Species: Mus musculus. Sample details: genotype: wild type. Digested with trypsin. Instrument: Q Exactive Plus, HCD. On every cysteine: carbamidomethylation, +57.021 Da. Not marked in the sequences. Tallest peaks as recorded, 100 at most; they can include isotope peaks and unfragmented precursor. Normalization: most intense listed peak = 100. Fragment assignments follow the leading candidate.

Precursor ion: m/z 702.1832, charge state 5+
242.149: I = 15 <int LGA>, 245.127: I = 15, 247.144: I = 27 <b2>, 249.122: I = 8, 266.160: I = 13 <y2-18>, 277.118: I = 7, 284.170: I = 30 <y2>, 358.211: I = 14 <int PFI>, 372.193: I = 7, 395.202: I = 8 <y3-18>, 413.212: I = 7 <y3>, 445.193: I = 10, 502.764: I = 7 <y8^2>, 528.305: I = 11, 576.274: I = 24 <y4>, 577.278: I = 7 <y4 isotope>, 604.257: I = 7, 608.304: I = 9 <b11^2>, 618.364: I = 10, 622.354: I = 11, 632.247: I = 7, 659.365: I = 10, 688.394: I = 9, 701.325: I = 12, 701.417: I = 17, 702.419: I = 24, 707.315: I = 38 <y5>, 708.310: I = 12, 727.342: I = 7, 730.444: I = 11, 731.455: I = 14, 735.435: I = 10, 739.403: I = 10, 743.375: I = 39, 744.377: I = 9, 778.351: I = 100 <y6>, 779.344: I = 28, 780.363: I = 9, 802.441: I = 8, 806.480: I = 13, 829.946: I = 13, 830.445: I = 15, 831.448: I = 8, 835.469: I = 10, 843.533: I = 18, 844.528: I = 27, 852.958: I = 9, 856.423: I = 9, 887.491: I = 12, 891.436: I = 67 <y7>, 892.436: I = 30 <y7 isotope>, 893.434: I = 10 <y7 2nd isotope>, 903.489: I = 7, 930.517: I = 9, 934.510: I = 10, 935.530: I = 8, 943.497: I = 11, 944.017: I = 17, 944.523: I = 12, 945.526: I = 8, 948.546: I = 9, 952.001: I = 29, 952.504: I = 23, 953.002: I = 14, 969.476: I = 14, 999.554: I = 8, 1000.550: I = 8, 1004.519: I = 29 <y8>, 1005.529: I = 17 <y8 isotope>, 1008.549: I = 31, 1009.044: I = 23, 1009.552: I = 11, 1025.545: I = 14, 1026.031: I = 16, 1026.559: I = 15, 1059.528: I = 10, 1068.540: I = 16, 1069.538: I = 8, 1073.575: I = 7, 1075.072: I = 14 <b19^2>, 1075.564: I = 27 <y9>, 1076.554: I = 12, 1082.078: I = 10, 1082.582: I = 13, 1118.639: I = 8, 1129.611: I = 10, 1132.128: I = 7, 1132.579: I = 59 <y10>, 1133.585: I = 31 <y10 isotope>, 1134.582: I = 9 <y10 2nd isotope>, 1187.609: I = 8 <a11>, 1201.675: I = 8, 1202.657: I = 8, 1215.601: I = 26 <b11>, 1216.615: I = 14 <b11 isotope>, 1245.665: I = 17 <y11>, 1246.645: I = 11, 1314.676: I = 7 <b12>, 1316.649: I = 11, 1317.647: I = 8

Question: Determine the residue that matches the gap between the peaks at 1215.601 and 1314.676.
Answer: Taking the difference yields 99.075, in agreement with valine (V), residue mass 99.068.

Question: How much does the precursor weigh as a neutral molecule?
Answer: 3505.880 Da, found by subtracting 1.00728 from the m/z and multiplying the difference by 5.

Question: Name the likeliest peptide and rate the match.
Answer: VFEGNRPTNSIVFTKLTPFILGALIAMYEHK
Assignment confidence: 0.99
Could also be: -

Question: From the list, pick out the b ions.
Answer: b2, b11, b12 and b19.

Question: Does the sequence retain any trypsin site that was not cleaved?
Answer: Uncut after K15; total 1.

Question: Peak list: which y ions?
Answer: y2, y3, y4, y5, y6, y7, y8, y9, y10 and y11.